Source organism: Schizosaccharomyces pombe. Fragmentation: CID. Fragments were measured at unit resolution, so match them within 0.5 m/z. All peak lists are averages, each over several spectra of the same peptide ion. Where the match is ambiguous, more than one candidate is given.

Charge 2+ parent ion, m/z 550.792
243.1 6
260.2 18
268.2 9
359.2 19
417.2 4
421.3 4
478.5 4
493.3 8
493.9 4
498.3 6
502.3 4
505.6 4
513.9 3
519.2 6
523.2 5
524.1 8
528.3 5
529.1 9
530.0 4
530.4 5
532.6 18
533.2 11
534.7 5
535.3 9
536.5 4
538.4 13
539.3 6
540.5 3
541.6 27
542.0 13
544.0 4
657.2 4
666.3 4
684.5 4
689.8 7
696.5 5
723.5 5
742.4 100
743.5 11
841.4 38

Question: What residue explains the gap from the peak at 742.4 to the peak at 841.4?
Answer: The gap is 99.0, which matches valine (V), residue mass 99.1.

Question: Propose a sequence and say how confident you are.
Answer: VC(+57.02)VPIDIER
Probability correct: 98%

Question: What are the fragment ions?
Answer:
b2: 260.2
b3: 359.2
y3: 417.2
y7++: 421.3
p-H2O++: 541.6
b6-H2O: 666.3
b6: 684.5
y6: 742.4
y6 isotope: 743.5
y7: 841.4

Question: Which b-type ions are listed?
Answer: b2, b3 and b6.

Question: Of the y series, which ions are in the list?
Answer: y3, y6 and y7.

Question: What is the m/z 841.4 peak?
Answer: The ion y7 accounts for m/z 841.4: the last 7 residues (VPIDIER), charge 1+.